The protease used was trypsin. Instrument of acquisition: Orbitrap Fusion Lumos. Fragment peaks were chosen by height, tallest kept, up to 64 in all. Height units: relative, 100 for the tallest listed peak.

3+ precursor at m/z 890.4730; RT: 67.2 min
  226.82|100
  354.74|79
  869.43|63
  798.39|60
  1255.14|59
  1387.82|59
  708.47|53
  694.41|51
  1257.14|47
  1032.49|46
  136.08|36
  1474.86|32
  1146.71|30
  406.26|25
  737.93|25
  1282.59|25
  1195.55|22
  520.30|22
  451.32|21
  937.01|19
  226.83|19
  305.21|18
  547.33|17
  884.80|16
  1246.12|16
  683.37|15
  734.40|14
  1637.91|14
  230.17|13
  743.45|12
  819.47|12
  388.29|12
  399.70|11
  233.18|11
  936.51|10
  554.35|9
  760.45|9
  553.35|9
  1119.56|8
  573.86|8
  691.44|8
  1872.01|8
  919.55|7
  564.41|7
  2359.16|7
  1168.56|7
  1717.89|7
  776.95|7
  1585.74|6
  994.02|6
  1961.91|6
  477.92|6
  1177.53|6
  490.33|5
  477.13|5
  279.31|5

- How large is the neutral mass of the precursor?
  Computed: 2668.397 Da. Method: (m/z − 1.00728) × 3.

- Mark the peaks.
  451.32 is y1; 708.47 is y3; 354.74 is y3++; 1146.71 is y7; 573.86 is y7++; 1387.82 is y10; 694.41 is y10++; 1474.86 is y11; 737.93 is y11++; 1637.91 is y12; 819.47 is y12++; 1872.01 is y14; 936.51 is y14++; 994.02 is y15++; 406.26 is b1; 520.30 is b2; 683.37 is b3; 798.39 is b4; 869.43 is b5; 1032.49 is b6; 1195.55 is b7; 1282.59 is b8; 691.44 is y3-NH3; 919.55 is y5-NH3; 884.80 is parent-NH3+++; 136.08 is immonium Y; 305.21 is whole tag; 937.01 is y14++ 13C

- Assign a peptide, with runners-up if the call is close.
  (tmtpro)-TNYDAYYSPGSPLLDTRK(tmtpro)
Confidence: 99%

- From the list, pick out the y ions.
  y1, y3, y7, y10, y11, y12, y14 and y15.

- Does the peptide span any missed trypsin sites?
  No cut occurred after R17, so the count is 1.

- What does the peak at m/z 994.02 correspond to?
  You are looking at y15++ at m/z 994.02, which corresponds to the last 15 residues (DAYYSPGSPLLDTRK), charge 2+.

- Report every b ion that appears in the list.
  b1, b2, b3, b4, b5, b6, b7 and b8.